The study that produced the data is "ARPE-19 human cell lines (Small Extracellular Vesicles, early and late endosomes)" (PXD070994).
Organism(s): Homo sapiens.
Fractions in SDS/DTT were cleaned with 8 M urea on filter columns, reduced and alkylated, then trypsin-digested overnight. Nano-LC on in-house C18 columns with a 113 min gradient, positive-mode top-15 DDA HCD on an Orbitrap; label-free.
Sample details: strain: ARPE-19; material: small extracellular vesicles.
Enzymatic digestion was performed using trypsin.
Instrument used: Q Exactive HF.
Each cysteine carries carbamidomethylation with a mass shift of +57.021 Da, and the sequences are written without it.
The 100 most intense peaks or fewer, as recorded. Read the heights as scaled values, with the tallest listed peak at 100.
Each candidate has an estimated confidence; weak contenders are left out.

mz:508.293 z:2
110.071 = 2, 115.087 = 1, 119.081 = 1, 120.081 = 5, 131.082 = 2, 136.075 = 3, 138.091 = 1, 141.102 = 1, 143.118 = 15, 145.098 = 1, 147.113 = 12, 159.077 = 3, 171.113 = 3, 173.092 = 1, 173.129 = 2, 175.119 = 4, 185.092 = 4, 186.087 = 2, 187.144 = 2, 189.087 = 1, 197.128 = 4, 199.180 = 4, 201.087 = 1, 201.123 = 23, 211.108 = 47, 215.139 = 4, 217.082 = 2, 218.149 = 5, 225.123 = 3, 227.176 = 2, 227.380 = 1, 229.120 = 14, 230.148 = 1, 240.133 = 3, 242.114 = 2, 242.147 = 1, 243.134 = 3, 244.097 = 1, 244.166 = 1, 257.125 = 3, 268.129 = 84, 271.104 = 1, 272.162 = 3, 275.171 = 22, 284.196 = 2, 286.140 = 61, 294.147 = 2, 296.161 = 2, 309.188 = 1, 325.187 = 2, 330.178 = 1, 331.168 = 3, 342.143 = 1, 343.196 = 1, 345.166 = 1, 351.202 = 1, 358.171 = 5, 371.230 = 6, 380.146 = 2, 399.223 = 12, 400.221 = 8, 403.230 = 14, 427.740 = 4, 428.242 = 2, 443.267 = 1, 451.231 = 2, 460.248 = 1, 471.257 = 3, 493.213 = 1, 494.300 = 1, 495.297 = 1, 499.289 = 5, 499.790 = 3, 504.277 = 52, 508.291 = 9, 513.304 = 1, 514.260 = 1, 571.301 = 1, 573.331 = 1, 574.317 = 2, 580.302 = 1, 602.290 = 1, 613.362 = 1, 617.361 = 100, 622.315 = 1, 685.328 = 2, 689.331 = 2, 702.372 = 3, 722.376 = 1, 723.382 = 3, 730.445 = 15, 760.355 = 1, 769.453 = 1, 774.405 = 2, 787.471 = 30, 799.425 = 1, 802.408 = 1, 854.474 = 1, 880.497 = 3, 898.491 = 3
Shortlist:
  [Formyl]-VTGIITQGAK - favoured
  VT[Formyl]GIITQGAK - outside chance
Organism: Homo sapiens; Measured neutral mass: 1014.571 Da
Labelled peaks under the best match: 617.361 (y6); 268.129 (b3-H2O); 286.140 (b3); 504.277 (y5); 211.108 (b2-H2O); 787.471 (y8); 201.123 (a2); 275.171 (y3); 730.445 (y7); 143.118 (internal-GI-CO); 403.230 (y4); 229.120 (b2); 147.113 (y1); 399.223 (b4); 508.291 (parent++); 400.221 (internal-ITQG); 371.230 (a4); 358.171 (internal-TQGA); 218.149 (y2); 499.289 (parent-H2O++); 197.128 (internal-IT-H2O); 199.180 (internal-II-CO); 215.139 (internal-IT); 499.790 (parent-H2O++ iso1); 171.113 (internal-GI); 257.125 (internal-QGA); 159.077 (internal-TG); 272.162 (internal-TGI); 131.082 (internal-TG-CO); 186.087 (internal-QG); 325.187 (internal-ITQ-H2O); 284.196 (internal-GII); 187.144 (internal-IT-CO); 227.176 (internal-II); 769.453 (y8-H2O); 494.300 (b5-H2O); 309.188 (y6++); 343.196 (internal-ITQ)